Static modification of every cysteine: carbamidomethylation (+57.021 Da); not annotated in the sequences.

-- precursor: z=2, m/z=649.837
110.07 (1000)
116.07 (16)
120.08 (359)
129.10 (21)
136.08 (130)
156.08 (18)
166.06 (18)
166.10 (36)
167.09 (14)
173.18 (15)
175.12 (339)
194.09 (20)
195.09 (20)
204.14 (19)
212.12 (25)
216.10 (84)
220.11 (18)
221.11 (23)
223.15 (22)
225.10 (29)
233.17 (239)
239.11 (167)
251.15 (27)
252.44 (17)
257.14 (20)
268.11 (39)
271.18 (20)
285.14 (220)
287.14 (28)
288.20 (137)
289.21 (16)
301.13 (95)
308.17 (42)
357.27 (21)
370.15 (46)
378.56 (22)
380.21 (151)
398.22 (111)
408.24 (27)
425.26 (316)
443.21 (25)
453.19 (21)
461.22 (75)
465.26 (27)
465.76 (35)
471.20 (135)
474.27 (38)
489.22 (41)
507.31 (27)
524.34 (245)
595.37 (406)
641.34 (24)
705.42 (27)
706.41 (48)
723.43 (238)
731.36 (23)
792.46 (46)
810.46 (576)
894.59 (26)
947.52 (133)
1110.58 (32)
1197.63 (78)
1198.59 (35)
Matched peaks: 175.12 is y1 | 288.20 is y2 | 425.26 is y3 | 524.34 is y4 | 595.37 is y5 | 723.43 is y6 | 810.46 is y7 | 947.52 is y8 | 474.27 is y8^2 | 1110.58 is y9 | 1197.63 is y10 | 489.22 is b4 | 271.18 is y2-NH3 | 408.24 is y3-NH3 | 507.31 is y4-NH3 | 706.41 is y6-NH3 | 792.46 is y7-H2O | 465.26 is y8-H2O^2 | 471.20 is b4-H2O | 461.22 is a4 | 216.10 is int. SQ | 225.10 is int. HS | 251.15 is int. HI | 301.13 is int. YH | 308.17 is int. AVH | 110.07 is Imm-H | 136.08 is Imm-Y
Peptide call: TSYHSQAVHIR, probability 0.99
Modifications: none
Monoisotopic mass: 1297.6527 Da
Intensity explained: 69%
Cleavages seen: 10 of 10
Protein: GPI-anchor transamidase component PIGT (PIGT, Q969N2)
Protein positions: 213-223
Organism: Homo sapiens
Measured neutral mass: 1297.659 Da
Residues the ladder does not order: none

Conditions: organism=Homo sapiens. Fragmented by HCD.